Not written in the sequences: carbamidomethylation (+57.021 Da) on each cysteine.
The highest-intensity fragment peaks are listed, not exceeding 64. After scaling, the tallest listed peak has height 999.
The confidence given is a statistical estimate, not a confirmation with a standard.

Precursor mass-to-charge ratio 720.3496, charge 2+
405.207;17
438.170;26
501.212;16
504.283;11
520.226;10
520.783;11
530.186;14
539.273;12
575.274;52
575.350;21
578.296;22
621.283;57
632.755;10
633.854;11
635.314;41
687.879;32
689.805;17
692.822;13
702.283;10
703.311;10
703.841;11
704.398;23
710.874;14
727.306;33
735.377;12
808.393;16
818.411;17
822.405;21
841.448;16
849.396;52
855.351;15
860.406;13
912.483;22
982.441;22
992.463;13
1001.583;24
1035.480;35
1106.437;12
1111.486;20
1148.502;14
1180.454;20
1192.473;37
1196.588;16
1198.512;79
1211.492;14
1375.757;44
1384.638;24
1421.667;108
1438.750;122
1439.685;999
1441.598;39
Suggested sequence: KLSECSISSWSR
Confidence in the match: 90%
Theoretical neutral mass: 1438.6875 Da; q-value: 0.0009; Precursor neutral mass: 1438.685 Da
Annotation:
405.207;17 = unassigned
438.170;26 = unassigned
501.212;16 = unassigned
504.283;11 = unassigned
520.226;10 = unassigned
520.783;11 = unassigned
530.186;14 = unassigned
539.273;12 = unassigned
575.274;52 = unassigned
575.350;21 = unassigned
578.296;22 = unassigned
621.283;57 = unassigned
632.755;10 = unassigned
633.854;11 = unassigned
635.314;41 = unassigned
687.879;32 = unassigned
689.805;17 = unassigned
692.822;13 = unassigned
702.283;10 = unassigned
703.311;10 = unassigned
703.841;11 = unassigned
704.398;23 = unassigned
710.874;14 = unassigned
727.306;33 = unassigned
735.377;12 = y6
808.393;16 = unassigned
818.411;17 = b7
822.405;21 = y7
841.448;16 = unassigned
849.396;52 = unassigned
855.351;15 = unassigned
860.406;13 = unassigned
912.483;22 = unassigned
982.441;22 = y8
992.463;13 = b9
1001.583;24 = unassigned
1035.480;35 = unassigned
1106.437;12 = unassigned
1111.486;20 = y9
1148.502;14 = unassigned
1180.454;20 = unassigned
1192.473;37 = unassigned
1196.588;16 = unassigned
1198.512;79 = y10
1211.492;14 = unassigned
1375.757;44 = unassigned
1384.638;24 = unassigned
1421.667;108 = unassigned
1438.750;122 = unassigned
1439.685;999 = precursor
1441.598;39 = unassigned

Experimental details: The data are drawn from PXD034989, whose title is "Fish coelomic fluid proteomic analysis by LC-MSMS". Whole fluids stacked on NuPAGE gel and in-gel trypsin digested; HPLC fractions digested in solution. nanoLC on Aurora C18 column with 120 min (fluids) or 40 min (fractions) gradient, timsTOF Pro PASEF DDA. For digestion, trypsin was used. Source instrument: timsTOF Pro.